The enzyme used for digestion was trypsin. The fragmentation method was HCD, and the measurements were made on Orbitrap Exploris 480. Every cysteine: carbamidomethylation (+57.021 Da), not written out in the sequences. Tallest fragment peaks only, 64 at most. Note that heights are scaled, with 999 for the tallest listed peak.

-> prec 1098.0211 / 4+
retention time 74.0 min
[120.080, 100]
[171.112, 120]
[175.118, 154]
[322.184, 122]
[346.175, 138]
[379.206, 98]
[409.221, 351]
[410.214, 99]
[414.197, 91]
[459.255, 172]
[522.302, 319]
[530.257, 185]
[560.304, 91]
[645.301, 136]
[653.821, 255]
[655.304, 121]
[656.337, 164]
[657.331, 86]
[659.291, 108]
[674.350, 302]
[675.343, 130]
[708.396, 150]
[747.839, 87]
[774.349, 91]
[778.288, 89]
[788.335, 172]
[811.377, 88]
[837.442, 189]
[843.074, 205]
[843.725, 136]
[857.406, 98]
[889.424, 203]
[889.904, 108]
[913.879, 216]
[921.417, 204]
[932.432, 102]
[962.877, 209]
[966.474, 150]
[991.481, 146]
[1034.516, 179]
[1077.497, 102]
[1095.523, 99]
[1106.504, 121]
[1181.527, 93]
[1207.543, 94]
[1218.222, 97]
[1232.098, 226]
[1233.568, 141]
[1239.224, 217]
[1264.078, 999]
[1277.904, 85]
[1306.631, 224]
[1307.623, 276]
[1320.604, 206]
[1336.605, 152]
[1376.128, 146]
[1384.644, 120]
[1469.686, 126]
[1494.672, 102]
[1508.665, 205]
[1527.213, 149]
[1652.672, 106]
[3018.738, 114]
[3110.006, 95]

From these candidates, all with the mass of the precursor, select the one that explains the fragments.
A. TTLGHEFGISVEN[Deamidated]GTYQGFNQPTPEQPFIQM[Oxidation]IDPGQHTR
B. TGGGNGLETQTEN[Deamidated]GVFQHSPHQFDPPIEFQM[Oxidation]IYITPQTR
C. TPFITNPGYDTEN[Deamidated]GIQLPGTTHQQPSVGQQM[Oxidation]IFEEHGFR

TPFITNPGYDTEN[Deamidated]GIQLPGTTHQQPSVGQQM[Oxidation]IFEEHGFR, candidate C.

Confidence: high, 95%
Peak assignments: 120.080 F immonium | 171.112 a2 | 175.118 y1 | 322.184 y2 | 346.175 b3 | 379.206 y3 | 414.197 int(N[Deamidated]GIQ) | 459.255 b4 | 560.304 b5 | 645.301 y5 | 655.304 y10^2+ | 656.337 b6-H2O | 657.331 b6-NH3 | 674.350 b6 | 747.839 y12^2+ | 774.349 y6 | 843.074 y22^3+ | 889.424 y15^2+ | 921.417 y7 | 991.481 b9 | 1034.516 y8 | 1077.497 y18-NH3^2+ | 1106.504 b10 | 1181.527 y9 | 1207.543 b11 | 1233.568 b23-H2O^2+ | 1239.224 y33^3+ | 1264.078 y22^2+ | 1306.631 b24^2+ | 1320.604 y23^2+ | 1336.605 b12 | 1376.128 y24-NH3^2+ | 1384.644 y24^2+ | 1469.686 y26^2+ | 1494.672 y12 | 1508.665 b14 | 1527.213 y27^2+